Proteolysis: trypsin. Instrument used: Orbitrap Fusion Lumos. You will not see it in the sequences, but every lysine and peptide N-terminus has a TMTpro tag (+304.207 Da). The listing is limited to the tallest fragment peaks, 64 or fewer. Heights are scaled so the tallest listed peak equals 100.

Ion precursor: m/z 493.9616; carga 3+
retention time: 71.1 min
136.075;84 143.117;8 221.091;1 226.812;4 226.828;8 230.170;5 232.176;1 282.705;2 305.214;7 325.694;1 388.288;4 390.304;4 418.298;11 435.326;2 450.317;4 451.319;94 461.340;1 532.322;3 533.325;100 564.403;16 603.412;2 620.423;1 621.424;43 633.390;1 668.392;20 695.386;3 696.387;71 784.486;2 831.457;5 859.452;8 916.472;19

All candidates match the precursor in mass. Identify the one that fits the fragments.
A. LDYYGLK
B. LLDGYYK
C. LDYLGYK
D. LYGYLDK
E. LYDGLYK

A

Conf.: 99%
Fragment ions:
m/z 451.32: y1 +K
m/z 564.40: y2 +L
m/z 282.71: y2^2
m/z 621.42: y3 +G
m/z 784.49: y4 +Y
m/z 418.30: b1 +L
m/z 533.33: b2 +D
m/z 696.39: b3 +Y
m/z 859.45: b4 +Y
m/z 916.47: b5 +G
m/z 603.41: y3-H2O
m/z 390.30: a1
m/z 668.39: a3
m/z 831.46: a4
m/z 221.09: internal YG
m/z 136.08: immonium Y
m/z 305.21: intact tag